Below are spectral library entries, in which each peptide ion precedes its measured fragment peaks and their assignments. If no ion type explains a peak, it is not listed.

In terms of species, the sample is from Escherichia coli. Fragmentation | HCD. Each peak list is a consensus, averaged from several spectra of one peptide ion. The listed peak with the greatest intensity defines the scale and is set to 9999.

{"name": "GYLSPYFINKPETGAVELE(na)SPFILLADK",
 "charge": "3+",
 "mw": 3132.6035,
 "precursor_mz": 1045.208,
 "MZ": [120.081,129.102,130.087,136.076,147.113,157.098,173.129,185.092,193.097,201.124,209.092,217.134,221.092,227.103,233.129,233.165,244.130,245.129,261.124,261.160,262.141,283.145,311.139,332.161,333.177,334.177,348.156,358.213,364.187,403.198,408.192,421.209,445.245,446.261,471.298,493.283,495.224,521.276,559.345,635.321,672.431,916.555,1003.587,1154.622,1267.697,1951.012],
 "int": [1881,3227,1238,5341,2235,1166,864,1254,9999,2795,713,1217,9076,923,3647,1075,793,1969,4668,803,2678,682,978,878,3152,3867,1656,2119,557,745,4570,1495,623,2573,1066,592,1229,908,2318,688,802,1251,762,753,729,1514],
 "ann": ["imm(F)","y1-H2O","y1-NH3","imm(Y)","y1","int(SP-CO)","int(LS-CO)","int(SP)","a2","int(LS)","int(PE-H2O)","int(PF-CO)","b2","int(PE)","int(PY-CO)","int(FI-CO)","y2-H2O","int(PF)","int(PY)","int(FI)","y2","int(YF-CO)","int(YF)","int(SPF)","y3","b3","int(SPY)","int(PFI)","int(YLS)","b4-H2O","int(PYF)","b4","int(SPFI)","y4","int(PFIL)","y9-H2O 2+","int(SPYF)","int(PYFI)","y5","int(PYFIN)","y6","y8","y9","y10","y11","y18"]}
Certainty: 99%